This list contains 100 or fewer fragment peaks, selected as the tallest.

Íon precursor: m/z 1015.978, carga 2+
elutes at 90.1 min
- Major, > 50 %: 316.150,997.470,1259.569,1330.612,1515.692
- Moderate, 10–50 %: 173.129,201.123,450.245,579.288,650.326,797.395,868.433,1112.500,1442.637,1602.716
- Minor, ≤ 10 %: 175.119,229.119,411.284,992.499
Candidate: TVDLSGQAFDEAFAEFQR
Reliability: high, 99%
Not ruled out: none in contention
Modifications: none
Elemental formula: C90H131N23O31
Theoretical neutral mass: 2029.9381 Da
Protein: Myomesin-1 (Myom1, Q62234)
Residues: 1525-1542
Organism: Mus musculus
Neutral mass: 2029.941 Da
Interpreted peaks: a2 173.13, y1 175.12, b2 201.12, internal DL 229.12, b3 316.15, y3 450.25, y4 579.29, y5 650.33, y6 797.40, y7 868.43, y8 997.47, y9 1112.50, y10 1259.57, y11 1330.61, y13 1515.69, y14 1602.72

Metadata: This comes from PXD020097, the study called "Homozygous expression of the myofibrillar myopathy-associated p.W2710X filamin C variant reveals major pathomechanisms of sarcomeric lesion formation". Sample organism: Mus musculus. Sample details: material: soleus muscle fiber sarcoplasm, laser-microdissected; extract: tryptic digest. The protein sample was treated with trypsin for digestion. Data were collected on Q Exactive.